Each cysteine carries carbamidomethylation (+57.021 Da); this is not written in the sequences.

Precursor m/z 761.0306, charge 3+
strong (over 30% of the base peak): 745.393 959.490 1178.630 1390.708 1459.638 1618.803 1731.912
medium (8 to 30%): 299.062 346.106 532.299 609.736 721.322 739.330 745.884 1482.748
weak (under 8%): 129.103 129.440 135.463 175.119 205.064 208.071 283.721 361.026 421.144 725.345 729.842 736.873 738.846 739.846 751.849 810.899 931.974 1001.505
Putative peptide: DTM(ox)GELEVPDDRLYGAQTVR
Probability: 0.90
PTMs: oxidation on M3
Mass error: +0.3 ppm
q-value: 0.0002
Protein match: fumarate hydratase (LOC113495603, A0A7E5VPI4)
Location: 43-62
Species: Trichoplusia ni
Order not fixed by the main ion series: D1-M3, L6-E7, P9-D10, R12-V19
Assigned peaks: 175.119 = y1; 532.299 = y9(2+); 1178.630 = y10; 1390.708 = y12; 745.393 = y13(2+); 1731.912 = y15; 959.490 = y17(2+); 421.144 = b4; 736.873 = y13-NH3(2+); 346.106 = b3-H2O; 205.064 = int M(ox)G

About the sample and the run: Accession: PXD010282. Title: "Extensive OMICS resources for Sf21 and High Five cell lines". The study covers Spodoptera frugiperda and Trichoplusia ni. Sample conditions: strain: High Five; material: cells; extract: tryptic peptides, high pH reversed-phase prefractionated; method: MaxQuant Andromeda peak list, HCD FTMS. Proteins were subjected to digestion with trypsin. The software merged each recognised isotope cluster into one peak at charge 1.